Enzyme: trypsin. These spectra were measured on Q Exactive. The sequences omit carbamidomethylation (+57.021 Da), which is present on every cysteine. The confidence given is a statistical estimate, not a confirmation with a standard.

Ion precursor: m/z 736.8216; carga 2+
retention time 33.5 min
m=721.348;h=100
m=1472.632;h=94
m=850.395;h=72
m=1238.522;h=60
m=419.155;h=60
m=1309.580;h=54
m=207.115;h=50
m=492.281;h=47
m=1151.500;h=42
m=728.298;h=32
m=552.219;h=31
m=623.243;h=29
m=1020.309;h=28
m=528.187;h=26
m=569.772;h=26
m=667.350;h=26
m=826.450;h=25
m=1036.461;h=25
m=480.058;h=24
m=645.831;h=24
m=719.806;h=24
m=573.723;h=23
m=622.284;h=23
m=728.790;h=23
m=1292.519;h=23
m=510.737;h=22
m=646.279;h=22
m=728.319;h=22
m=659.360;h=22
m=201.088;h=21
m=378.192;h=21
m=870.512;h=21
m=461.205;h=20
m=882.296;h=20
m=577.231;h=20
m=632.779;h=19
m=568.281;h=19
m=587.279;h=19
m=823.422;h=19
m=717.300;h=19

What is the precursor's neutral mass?
1471.629 Da, calculated as (m/z − 1.00728) × 2.

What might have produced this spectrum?
* YASDWENDPTFK [0.99]

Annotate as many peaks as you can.
492.281 is y4 | 721.348 is y6 +ND | 850.395 is y7 +E | 1036.461 is y8 +W | 1151.500 is y9 +D | 1238.522 is y10 +S | 1309.580 is y11 +A | 623.243 is b5 | 1292.519 is y11-NH3 | 646.279 is y11-H2O^2 | 419.155 is b4-H2O | 207.115 is a2 | 728.298 is prec-NH3^2 | 1472.632 is prec | 461.205 is int(DPTF)